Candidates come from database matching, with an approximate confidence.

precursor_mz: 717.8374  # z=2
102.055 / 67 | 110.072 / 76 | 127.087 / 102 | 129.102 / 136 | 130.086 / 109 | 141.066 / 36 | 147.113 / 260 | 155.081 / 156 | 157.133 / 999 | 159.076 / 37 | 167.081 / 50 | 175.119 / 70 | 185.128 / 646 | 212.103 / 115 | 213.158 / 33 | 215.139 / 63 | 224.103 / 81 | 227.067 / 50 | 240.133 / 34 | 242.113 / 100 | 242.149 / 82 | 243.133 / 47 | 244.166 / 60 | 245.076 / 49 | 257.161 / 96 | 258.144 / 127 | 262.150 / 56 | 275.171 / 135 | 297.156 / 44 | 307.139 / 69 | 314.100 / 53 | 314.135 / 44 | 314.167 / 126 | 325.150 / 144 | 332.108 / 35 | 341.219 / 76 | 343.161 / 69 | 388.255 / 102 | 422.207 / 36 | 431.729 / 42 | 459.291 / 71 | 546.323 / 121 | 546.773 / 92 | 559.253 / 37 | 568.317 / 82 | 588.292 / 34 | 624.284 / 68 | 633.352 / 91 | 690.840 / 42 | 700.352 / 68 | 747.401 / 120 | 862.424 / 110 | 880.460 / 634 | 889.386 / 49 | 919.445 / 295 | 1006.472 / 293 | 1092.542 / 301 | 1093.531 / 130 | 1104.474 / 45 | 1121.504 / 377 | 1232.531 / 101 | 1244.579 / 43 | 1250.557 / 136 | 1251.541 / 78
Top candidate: ALEDSGDNSSALQK (confident)
PTMs: none
Molecular formula: C57H95N17O26
Calculated monoisotopic mass: 1433.6634 Da
Precursor mass error: -2.2 ppm
Intensity explained: 62%
Neutral mass: 1433.660 Da
Fragment matches: 147.113 = y1 +K, 275.171 = y2 +Q, 388.255 = y3 +L, 459.291 = y4 +A, 546.323 = y5 +S, 633.352 = y6 +S, 747.401 = y7 +N, 862.424 = y8 +D, 919.445 = y9 +G, 1006.472 = y10 +S, 1121.504 = y11 +D, 1250.557 = y12 +E, 185.128 = b2 +AL, 314.167 = b3 +E, 129.102 = y1-H2O, 130.086 = y1-NH3, 257.161 = y2-H2O, 258.144 = y2-NH3, 1104.474 = y11-NH3, 1232.531 = y12-H2O, 157.133 = a2, 141.066 = internal SA-H2O, 159.076 = internal SA, 215.139 = internal LE-CO, 227.067 = internal ED-H2O, 242.149 = internal LQ, 243.133 = internal LE, 245.076 = internal ED, 314.100 = internal EDS-H2O, 332.108 = internal EDS, 102.055 = imm E

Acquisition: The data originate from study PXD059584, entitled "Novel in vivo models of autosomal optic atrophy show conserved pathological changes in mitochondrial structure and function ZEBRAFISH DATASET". Organism of origin: Danio rerio. Conditions of this sample: material: larval heads. Digested with trypsin. The experiment used Q Exactive as its mass spectrometer. Multiply charged fragments may be listed at their singly charged m/z, since the data were charge-deconvoluted.